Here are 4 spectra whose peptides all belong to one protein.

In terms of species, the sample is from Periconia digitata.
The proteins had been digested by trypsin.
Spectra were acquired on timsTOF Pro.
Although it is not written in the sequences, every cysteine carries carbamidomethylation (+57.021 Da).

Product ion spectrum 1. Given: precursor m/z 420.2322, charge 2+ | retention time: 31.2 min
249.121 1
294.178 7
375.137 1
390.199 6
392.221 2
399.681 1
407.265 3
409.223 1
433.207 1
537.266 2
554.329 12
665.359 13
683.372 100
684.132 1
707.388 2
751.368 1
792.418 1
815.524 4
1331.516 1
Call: GVEFLFK
Estimated confidence: secure
Could also be: none
Fragment ions: 294.178 = y2; 407.265 = y3; 554.329 = y4; 683.372 = y5; 433.207 = b4; 665.359 = y5-H2O; 390.199 = int(EFL); 537.266 = int(EFLF)

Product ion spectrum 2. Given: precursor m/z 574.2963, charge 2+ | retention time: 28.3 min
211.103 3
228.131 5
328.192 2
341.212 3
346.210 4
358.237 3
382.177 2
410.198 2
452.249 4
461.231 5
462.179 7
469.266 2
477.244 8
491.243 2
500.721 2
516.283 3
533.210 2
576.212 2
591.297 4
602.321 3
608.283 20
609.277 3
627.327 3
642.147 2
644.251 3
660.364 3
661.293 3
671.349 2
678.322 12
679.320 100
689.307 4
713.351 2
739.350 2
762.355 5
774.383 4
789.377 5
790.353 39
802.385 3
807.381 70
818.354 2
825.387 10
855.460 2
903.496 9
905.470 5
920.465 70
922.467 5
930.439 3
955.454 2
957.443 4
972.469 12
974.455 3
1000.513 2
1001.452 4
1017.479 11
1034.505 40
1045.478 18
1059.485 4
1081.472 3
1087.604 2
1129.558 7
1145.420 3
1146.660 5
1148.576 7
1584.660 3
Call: INLQAMMQAK
Estimated confidence: secure
Could also be: none
Fragment ions: 346.210 = y3; 477.244 = y4; 608.283 = y5; 679.320 = y6; 807.381 = y7; 920.465 = y8; 1034.505 = y9; 228.131 = b2; 341.212 = b3; 469.266 = b4; 671.349 = b6; 802.385 = b7; 930.439 = b8; 328.192 = y3-H2O; 790.353 = y7-NH3; 1017.479 = y9-NH3; 211.103 = b2-NH3; 452.249 = b4-NH3; 462.179 = int(QAMM)

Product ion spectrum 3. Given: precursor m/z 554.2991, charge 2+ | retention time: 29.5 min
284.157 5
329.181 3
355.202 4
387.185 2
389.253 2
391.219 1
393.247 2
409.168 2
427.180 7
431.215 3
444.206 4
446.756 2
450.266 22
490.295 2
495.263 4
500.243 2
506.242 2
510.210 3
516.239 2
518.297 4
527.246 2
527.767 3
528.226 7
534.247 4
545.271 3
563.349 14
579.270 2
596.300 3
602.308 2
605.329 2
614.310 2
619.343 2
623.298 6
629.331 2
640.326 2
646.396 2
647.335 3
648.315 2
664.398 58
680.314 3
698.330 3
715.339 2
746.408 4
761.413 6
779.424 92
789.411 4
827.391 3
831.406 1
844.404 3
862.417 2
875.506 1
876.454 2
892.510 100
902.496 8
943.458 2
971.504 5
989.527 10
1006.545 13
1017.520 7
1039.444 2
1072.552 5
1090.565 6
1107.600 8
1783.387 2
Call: TNLDTLGFVK
Estimated confidence: secure
Could also be: none
Fragment ions: 393.247 = y3; 450.266 = y4; 563.349 = y5; 664.398 = y6; 779.424 = y7; 892.510 = y8; 446.756 = y8²⁺; 1006.545 = y9; 329.181 = b3; 444.206 = b4; 862.417 = b8; 646.396 = y6-H2O; 761.413 = y7-H2O; 989.527 = y9-NH3; 495.263 = y9-NH3²⁺; 427.180 = b4-NH3; 527.246 = b5-H2O; 528.226 = b5-NH3; 640.326 = b6-H2O; 698.330 = b7-NH3; 844.404 = b8-H2O; 1107.600 = precursor; 387.185 = int(DTLG)

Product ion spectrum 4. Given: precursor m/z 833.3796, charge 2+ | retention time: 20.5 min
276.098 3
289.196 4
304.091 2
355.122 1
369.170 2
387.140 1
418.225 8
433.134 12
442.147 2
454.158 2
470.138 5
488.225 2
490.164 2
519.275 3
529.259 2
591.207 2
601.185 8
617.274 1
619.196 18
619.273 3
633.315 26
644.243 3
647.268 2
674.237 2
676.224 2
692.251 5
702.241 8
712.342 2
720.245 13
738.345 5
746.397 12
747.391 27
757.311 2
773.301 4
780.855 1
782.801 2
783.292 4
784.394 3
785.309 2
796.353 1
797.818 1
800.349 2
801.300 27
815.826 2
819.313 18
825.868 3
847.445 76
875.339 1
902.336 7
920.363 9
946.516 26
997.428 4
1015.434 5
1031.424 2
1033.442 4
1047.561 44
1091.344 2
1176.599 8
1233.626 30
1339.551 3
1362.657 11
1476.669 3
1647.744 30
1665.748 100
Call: GDMEGETVTINTEAAK
Estimated confidence: secure
Could also be: none
Fragment ions: 418.225 = y4; 519.275 = y5; 633.315 = y6; 746.397 = y7; 847.445 = y8; 946.516 = y9; 1047.561 = y10; 1176.599 = y11; 1233.626 = y12; 1362.657 = y13; 304.091 = b3; 433.134 = b4; 490.164 = b5; 619.196 = b6; 720.245 = b7; 819.313 = b8; 920.363 = b9; 1033.442 = b10; 1476.669 = y14-NH3; 738.345 = y14-H2O²⁺; 796.353 = y15-NH3²⁺; 601.185 = b6-H2O; 702.241 = b7-H2O; 801.300 = b8-H2O; 902.336 = b9-H2O; 1015.434 = b10-H2O; 276.098 = a3; 591.207 = a6; 692.251 = a7; 1665.748 = precursor

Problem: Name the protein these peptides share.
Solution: Dihydrolipoyl dehydrogenase (PDIGIT_LOCUS8031, A0A9W4XRK9).

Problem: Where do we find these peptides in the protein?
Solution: INLQAMMQAK (121-130), GVEFLFK (140-146), GDMEGETVTINTEAAK (284-299), TNLDTLGFVK (433-442).

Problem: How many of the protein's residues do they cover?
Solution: In residues: 43 of 510, or 8%.